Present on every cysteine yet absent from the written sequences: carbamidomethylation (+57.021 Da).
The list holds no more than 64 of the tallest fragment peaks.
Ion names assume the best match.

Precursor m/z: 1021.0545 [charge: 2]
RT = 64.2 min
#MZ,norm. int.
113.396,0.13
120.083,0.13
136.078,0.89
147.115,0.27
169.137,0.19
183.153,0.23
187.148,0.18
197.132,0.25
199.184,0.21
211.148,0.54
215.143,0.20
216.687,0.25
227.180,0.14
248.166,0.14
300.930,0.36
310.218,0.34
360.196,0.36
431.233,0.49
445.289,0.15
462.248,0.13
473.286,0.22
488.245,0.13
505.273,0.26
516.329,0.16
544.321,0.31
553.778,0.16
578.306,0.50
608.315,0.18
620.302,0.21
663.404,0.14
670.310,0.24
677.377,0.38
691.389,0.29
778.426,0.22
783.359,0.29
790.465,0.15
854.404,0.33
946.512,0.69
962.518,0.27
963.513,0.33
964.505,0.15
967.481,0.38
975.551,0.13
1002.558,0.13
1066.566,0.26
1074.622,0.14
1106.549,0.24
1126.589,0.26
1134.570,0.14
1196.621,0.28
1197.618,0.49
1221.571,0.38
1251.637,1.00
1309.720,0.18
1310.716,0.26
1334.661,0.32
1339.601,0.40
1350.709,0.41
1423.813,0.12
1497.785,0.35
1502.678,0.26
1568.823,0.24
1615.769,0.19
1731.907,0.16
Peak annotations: 1251.637: y11; 136.078: imm(Y); 211.148: b2; 578.306: int. PVYAF; 431.233: int. PVYA; 1350.709: y12; 677.377: int. PVYAFV; 967.481: y8; 360.196: int. PVY; 1497.785: y13; 310.218: b3; 854.404: y7; 544.321: b5; 783.359: y6; 691.389: b6; 147.115: y1; 505.273: y4; 1066.566: y9; 1568.823: y14; 183.153: a2; 473.286: b4; 620.302: y5; 516.329: a5; 1731.907: y15; 790.465: b7; 445.289: a4; 964.505: y17^2; 1074.622: b10; 248.166: y2; 120.083: imm(F); 488.245: y4-NH3; 975.551: b9
Assignment: IPVYAFVGQVLAYDEQTK
Confidence in the match: high, 99%
Elemental formula: C96H145N21O28
Calculated mass: 2040.0568 Da
Precursor error: +18.4 ppm
Bonds covered: 15 of 17
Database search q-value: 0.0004
Source protein: Collagenase-like protease (yrrO, A0A1D2LTC6)
Location: 325-342
Measured neutral mass: 2040.094 Da
Order taken from the database: G8-Q9, E15-Q16

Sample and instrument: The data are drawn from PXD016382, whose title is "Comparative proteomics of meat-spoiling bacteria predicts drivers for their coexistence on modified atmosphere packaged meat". Recorded for this sample: material: bacterial cells; medium: meat simulation medium; time: exponential growth phase. Digestion was done with trypsin. The fragmentation method was HCD, and the measurements were made on Q Exactive HF-X.